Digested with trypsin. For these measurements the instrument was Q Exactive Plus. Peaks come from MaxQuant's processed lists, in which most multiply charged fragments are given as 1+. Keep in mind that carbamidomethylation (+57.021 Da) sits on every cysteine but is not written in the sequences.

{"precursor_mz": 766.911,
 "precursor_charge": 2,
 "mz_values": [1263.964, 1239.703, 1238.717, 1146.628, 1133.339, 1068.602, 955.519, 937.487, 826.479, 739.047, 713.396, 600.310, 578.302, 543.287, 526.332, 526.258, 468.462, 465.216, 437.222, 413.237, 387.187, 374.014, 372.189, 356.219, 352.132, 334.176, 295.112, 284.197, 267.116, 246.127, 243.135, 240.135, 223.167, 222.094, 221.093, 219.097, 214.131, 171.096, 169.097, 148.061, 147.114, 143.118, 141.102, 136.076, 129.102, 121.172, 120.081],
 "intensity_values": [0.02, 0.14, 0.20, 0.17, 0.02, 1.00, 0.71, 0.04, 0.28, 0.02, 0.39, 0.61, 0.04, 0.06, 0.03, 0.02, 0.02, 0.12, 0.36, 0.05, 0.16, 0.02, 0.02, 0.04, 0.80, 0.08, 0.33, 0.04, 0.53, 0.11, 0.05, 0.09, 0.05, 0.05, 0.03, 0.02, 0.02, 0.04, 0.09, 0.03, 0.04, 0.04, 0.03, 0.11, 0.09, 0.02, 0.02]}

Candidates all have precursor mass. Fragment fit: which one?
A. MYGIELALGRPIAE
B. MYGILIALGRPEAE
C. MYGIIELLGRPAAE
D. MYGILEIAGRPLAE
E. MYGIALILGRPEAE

C.

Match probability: 0.99
Fragment matches: y10 = 1068.602, b3 = 352.132, y9 = 955.519, y6 = 600.310, a2 = 267.116, y7 = 713.396, a4 = 437.222, b2 = 295.112, y8 = 826.479, y12 = 1238.717, b10 = 1146.628, y4 = 387.187, b4 = 465.216, imm. Y = 136.076, internal PAA = 240.135, internal PA = 169.097, internal YGI = 334.176, y5 = 543.287, internal IE = 243.135, internal GIIE = 413.237, internal GII = 284.197, internal IIE = 356.219, b5 = 578.302, y1 = 148.061, internal PA-CO = 141.102, internal YG = 221.093, y5-NH3 = 526.258, internal GR = 214.131, y2 = 219.097